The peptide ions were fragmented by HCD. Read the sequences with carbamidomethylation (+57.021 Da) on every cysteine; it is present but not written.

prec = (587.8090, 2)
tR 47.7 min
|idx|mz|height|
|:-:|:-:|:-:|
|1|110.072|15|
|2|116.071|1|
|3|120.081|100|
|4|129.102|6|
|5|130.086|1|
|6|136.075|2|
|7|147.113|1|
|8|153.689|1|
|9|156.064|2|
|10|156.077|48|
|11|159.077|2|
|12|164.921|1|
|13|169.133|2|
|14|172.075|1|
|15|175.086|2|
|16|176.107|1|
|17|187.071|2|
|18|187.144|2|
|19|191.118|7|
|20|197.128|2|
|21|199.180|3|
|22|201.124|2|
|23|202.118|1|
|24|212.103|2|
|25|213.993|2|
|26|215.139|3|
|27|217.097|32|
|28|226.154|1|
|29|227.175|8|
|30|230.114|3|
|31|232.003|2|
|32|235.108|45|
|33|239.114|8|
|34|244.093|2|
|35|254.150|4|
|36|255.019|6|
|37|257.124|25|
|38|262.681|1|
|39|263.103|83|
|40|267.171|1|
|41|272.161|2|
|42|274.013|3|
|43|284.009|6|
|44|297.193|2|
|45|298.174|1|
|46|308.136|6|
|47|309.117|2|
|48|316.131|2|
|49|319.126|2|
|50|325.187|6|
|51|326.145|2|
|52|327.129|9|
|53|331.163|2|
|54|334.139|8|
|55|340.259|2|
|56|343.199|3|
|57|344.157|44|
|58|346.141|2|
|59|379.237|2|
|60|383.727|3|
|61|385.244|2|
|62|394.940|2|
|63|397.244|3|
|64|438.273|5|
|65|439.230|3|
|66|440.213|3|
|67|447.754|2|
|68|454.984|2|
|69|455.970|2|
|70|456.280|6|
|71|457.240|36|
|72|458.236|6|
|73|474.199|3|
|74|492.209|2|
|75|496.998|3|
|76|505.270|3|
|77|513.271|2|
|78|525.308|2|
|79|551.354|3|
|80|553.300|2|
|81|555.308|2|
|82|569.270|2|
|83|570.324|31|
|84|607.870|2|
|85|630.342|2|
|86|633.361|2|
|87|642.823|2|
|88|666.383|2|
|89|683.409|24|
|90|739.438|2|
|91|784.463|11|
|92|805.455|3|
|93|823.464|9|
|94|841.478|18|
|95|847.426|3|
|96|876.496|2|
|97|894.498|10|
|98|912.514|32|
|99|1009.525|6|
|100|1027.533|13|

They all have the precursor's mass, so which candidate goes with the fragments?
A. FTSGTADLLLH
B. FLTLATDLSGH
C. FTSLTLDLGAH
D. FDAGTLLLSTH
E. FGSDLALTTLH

Answer: D

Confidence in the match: secure
Interpreted peaks:
156.077 y1
257.124 y2
344.157 y3
457.240 y4
570.324 y5
683.409 y6
784.463 y7
841.478 y8
912.514 y9
1027.533 y10
263.103 b2
334.139 b3
492.209 b5
239.114 y2-18
326.145 y3-18
439.230 y4-18
383.727 y7-18^2+
823.464 y8-18
894.498 y9-18
447.754 y9-18^2+
1009.525 y10-18
505.270 y10-18^2+
316.131 b3-18
474.199 b5-18
235.108 a2
159.077 internal-GT
187.071 internal-DA
187.144 internal-TL-28
197.128 internal-TL-18
199.180 internal-LL-28
201.124 internal-LS
212.103 internal-AGT-18
215.139 internal-TL
227.175 internal-LL
230.114 internal-AGT
244.093 internal-DAG
254.150 internal-GTL-18
272.161 internal-GTL
340.259 internal-LLL
343.199 internal-AGTL
385.244 internal-GTLL
110.072 imm H
120.081 imm F